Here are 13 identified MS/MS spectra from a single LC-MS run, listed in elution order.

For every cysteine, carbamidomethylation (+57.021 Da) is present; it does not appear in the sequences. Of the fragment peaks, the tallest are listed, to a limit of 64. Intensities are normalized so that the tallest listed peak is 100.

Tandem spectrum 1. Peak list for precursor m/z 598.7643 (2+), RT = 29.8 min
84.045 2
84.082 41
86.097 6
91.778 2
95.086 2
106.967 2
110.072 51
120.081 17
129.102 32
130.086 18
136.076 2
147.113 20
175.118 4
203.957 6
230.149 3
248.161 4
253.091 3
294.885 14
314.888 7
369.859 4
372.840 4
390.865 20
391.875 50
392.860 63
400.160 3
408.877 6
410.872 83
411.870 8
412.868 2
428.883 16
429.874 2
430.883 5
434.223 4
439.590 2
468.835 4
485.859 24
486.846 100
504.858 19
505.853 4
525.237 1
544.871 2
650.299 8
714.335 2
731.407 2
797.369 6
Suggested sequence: FDHFSEGETK
Probability correct: 0.99
Alternative assignments: none
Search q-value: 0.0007
What each peak is:
84.045  imm. E-H2O
84.082  imm. K-NH3
110.072  imm. H
120.081  imm. F
129.102  y1-H2O+
130.086  y1-NH3+
147.113  y1+
230.149  y2-H2O+
248.161  y2+
400.160  b3+
434.223  y4+
525.237  y9++
650.299  y6+
797.369  y7+

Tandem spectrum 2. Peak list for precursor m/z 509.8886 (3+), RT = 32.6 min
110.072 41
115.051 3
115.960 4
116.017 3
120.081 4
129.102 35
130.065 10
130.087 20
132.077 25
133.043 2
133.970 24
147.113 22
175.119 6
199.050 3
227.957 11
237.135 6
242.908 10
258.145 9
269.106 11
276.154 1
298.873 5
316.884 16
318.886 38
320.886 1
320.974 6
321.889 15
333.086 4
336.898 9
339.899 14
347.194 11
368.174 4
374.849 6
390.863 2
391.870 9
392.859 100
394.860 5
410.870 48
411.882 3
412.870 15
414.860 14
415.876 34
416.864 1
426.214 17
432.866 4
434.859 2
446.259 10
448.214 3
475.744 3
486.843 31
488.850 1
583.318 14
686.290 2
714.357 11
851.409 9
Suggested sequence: NCGDMVHMHVAEK
Probability correct: 0.99
Alternative assignments: none
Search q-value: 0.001
What each peak is:
110.072  imm. H
129.102  y1-H2O+
130.087  y1-NH3+
133.043  imm. C(cam)
147.113  y1+
258.145  y2-H2O+
276.154  y2+
333.086  internal CGD
347.194  y3+
368.174  internal MVH
426.214  y7++
446.259  y4+
475.744  y8++
583.318  y5+
714.357  y6+
851.409  y7+

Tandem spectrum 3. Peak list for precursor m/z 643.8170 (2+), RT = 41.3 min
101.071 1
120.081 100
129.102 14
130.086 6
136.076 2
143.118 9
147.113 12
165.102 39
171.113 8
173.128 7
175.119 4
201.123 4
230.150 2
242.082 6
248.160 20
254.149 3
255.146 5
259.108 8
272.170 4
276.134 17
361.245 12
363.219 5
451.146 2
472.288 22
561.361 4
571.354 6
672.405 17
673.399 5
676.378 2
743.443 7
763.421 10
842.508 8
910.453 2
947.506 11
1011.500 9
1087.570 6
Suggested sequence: FQTM[+15.9949]SDSIITK
Probability correct: 0.99
Alternative assignments: none
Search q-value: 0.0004
What each peak is:
101.071  imm. Q
120.081  imm. F
129.102  y1-H2O+
130.086  y1-NH3+
147.113  y1+
173.128  internal SI-CO
201.123  internal SI
230.150  y2-H2O+
248.160  y2+
259.108  b2-NH3+
276.134  b2+
361.245  y3+
561.361  y5+
763.421  y7+
910.453  y8+
947.506  y9-CH4SO+
1011.500  y9+

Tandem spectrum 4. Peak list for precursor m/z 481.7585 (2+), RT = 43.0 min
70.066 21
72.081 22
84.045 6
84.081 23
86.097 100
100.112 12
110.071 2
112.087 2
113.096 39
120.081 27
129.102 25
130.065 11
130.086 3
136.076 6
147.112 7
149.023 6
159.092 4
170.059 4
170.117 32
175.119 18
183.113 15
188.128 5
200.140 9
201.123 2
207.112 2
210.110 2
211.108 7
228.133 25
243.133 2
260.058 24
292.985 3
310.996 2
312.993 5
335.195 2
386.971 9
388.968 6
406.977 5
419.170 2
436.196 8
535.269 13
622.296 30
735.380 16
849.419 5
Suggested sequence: LNLSVTCR
Probability correct: 0.99
Alternative assignments: none
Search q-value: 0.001
What each peak is:
72.081  imm. V
86.097  imm. L/I
112.087  imm. R-NH3
175.119  y1+
183.113  internal LS-H2O
200.140  a2+
201.123  internal LS
211.108  b2-NH3+
228.133  b2+
419.170  y3-NH3+
436.196  y3+
535.269  y4+
622.296  y5+
735.380  y6+
849.419  y7+

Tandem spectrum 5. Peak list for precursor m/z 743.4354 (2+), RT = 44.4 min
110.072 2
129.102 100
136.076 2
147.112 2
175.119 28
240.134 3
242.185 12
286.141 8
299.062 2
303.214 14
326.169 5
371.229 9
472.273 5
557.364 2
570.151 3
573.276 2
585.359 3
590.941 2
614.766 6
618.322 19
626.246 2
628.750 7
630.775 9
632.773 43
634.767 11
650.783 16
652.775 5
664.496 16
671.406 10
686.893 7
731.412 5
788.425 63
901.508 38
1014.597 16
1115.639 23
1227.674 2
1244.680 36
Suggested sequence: LKETLLGLGEEKR
Probability correct: 0.99
Alternative assignments: none
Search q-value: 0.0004
What each peak is:
175.119  y1+
242.185  b2+
303.214  y2+
371.229  b3+
472.273  b4+
557.364  a5+
585.359  b5+
618.322  y5+
686.893  y12++
788.425  y7+
901.508  y8+
1014.597  y9+
1115.639  y10+
1244.680  y11+

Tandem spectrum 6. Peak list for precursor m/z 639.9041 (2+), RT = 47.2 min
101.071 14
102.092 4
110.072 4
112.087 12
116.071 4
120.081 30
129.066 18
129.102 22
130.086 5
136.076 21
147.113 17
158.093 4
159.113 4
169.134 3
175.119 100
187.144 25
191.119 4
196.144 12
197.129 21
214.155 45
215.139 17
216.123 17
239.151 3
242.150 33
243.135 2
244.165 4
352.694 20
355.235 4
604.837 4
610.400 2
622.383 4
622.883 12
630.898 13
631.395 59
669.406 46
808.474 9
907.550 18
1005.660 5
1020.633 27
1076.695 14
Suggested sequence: QILVRPVNIAR
Probability correct: 0.90
Alternative assignments: none
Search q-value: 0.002
What each peak is:
101.071  a1+
112.087  imm. R-NH3
158.093  y1-NH3+
169.134  internal PV-CO
175.119  y1+
197.129  internal PV
214.155  a2+
242.150  b2+
355.235  b3+
610.400  b5+
630.898  parent-H2O++
631.395  parent-NH3++
669.406  y6+
808.474  y7-NH3+
907.550  y8-NH3+
1020.633  y9-NH3+

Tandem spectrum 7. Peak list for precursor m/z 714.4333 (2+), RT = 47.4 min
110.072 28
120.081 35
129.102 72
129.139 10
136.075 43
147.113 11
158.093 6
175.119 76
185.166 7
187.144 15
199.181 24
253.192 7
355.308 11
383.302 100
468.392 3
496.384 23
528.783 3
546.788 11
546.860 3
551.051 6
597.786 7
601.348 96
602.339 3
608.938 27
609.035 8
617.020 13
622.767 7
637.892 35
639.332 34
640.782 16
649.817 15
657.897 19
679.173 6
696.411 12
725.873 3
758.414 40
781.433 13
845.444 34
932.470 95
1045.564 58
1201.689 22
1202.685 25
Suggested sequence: LLRLSSKPARMR
Probability correct: 0.90
Alternative assignments: none
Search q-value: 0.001
What each peak is:
158.093  y1-NH3+
175.119  y1+
199.181  a2+
601.348  y10++
657.897  y11++
1201.689  y10+
1202.685  y10+ M+1

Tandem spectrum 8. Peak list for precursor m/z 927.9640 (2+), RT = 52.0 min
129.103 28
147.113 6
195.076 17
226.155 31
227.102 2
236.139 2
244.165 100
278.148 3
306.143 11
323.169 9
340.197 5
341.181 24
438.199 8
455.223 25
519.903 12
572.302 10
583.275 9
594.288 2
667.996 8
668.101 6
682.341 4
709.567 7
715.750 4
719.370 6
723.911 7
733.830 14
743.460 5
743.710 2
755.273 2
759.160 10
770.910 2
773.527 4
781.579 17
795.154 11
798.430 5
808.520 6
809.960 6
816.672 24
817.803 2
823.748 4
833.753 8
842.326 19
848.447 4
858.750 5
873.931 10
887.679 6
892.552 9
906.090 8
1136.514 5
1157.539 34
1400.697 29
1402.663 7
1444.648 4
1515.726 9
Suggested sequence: NPKDPEGGEIVFGGVDPK
Probability correct: 0.90
Alternative assignments: none
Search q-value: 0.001
What each peak is:
129.103  y1-H2O+
147.113  y1+
195.076  b2-NH3+
226.155  y2-H2O+
227.102  internal PE
244.165  y2+
323.169  b3-NH3+
340.197  b3+
341.181  y3-H2O+
438.199  b4-NH3+
455.223  b4+
572.302  y6+
719.370  y7+
1400.697  y14+
1515.726  y15+

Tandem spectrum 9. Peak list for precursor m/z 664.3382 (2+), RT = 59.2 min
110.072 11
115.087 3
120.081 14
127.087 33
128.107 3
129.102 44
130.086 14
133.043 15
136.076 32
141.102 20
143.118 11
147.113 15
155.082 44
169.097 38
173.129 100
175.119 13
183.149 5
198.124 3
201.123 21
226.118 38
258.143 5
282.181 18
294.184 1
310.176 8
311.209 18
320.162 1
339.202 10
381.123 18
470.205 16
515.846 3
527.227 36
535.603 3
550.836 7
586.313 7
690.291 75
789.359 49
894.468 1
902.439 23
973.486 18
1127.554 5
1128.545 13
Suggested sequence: SLGPALVYGCYK
Probability correct: 0.99
Alternative assignments: none
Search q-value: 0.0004
What each peak is:
127.087  internal GP-CO
129.102  y1-H2O+
130.086  y1-NH3+
133.043  imm. C(cam)
136.076  imm. Y
141.102  internal PA-CO
147.113  y1+
155.082  internal GP
169.097  internal PA
173.129  a2+
201.123  b2+
226.118  internal GPA
258.143  b3+
282.181  internal PAL
310.176  y2+
320.162  internal VYG
339.202  internal LGPA
381.123  internal YGC
470.205  y3+
527.227  y4+
690.291  y5+
789.359  y6+
902.439  y7+
973.486  y8+
1127.554  y10+

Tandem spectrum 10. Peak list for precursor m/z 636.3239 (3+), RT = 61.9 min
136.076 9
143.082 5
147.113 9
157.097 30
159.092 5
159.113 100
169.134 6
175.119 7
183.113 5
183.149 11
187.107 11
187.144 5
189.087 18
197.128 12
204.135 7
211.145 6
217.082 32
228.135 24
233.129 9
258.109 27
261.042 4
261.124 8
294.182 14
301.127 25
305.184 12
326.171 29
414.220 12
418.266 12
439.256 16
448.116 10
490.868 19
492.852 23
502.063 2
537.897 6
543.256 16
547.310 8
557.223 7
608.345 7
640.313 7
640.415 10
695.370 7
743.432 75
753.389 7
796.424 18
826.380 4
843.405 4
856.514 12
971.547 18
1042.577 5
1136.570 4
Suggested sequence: YHLEPLAGTETSSNLFK
Probability correct: 0.99
Alternative assignments: none
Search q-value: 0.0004
What each peak is:
136.076  imm. Y
147.113  y1+
204.135  y3++
294.182  y2+
301.127  b2+
414.220  b3+
543.256  b4+
608.345  y5+
640.313  b5+
695.370  y6+
753.389  b6+
796.424  y7+
1136.570  y11-H2O+

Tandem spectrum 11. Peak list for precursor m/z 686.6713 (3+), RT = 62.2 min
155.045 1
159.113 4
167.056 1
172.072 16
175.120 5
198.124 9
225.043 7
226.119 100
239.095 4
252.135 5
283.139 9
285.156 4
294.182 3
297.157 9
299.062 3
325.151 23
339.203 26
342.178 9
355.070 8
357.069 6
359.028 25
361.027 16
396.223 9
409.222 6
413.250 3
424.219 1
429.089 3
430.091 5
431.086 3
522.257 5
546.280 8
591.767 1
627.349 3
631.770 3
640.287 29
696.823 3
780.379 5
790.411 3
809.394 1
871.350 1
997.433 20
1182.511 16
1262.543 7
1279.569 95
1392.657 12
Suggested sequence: GNLGVPQLPGQGCSFHSFR
Probability correct: 0.99
Alternative assignments: none
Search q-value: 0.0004
What each peak is:
155.045  b2-NH3+
172.072  b2+
175.120  y1+
198.124  internal PQ-CO
226.119  internal PQ
283.139  internal PGQ
285.156  b3+
325.151  b4-NH3+
339.203  internal PQL
342.178  b4+
396.223  internal QLPG
409.222  y3+
424.219  b5-NH3+
546.280  y4+
591.767  y10++
631.770  y11-NH3++
640.287  y11++
696.823  y12++
780.379  y6+
809.394  y14++
997.433  y8+
1182.511  y10+
1262.543  y11-NH3+
1279.569  y11+
1392.657  y12+

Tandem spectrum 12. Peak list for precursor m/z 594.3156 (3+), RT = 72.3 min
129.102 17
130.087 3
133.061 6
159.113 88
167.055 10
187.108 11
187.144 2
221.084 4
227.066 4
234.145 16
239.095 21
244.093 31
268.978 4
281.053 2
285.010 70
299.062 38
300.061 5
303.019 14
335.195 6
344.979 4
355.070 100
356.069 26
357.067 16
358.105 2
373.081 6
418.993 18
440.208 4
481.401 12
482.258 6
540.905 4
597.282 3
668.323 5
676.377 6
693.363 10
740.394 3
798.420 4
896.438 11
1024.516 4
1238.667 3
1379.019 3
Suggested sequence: SVDQLTLKDIADFTSK
Probability correct: 0.99
Alternative assignments: none
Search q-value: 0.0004
What each peak is:
129.102  y1-H2O+
130.087  y1-NH3+
159.113  a2+
187.108  b2+
234.145  y2+
335.195  y3+
440.208  y8-NH3++
482.258  y4+
597.282  y5+
668.323  y6+
676.377  y12++
740.394  y13++
896.438  y8+
1024.516  y9+
1238.667  y11+

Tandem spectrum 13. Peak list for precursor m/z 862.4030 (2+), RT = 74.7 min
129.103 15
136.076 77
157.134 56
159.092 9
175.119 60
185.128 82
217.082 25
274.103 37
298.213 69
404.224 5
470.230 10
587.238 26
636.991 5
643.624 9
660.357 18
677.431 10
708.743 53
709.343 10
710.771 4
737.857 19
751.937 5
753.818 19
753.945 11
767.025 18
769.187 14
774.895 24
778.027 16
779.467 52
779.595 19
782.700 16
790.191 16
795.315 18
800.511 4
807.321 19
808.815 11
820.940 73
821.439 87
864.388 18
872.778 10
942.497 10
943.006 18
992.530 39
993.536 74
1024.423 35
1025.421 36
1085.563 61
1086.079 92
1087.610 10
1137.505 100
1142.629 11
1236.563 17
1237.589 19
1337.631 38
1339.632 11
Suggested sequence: TDGLTVLCMAEETAGR
Probability correct: 0.99
Alternative assignments: none
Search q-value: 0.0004
What each peak is:
175.119  y1+
217.082  b2+
274.103  b3+
404.224  y4+
470.230  b5-H2O+
864.388  y8+
1024.423  y9+
1025.421  y9+ M+1
1137.505  y10+
1236.563  y11+
1337.631  y12+

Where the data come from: Material from Arabidopsis thaliana was analysed. Experimental condition: strain: Col-0; material: roots; treatment: naphthyl acetic acid; dose: 5 µM; time: 3 days after treatment (17 days growth); medium: 0.3x Murashige and Skoog, 1% sucrose, liquid; extract: anti-GFP co-immunoprecipitation of crosslinked microsomes. Peptides were produced with trypsin as the protease. The mass spectrometer was Q Exactive.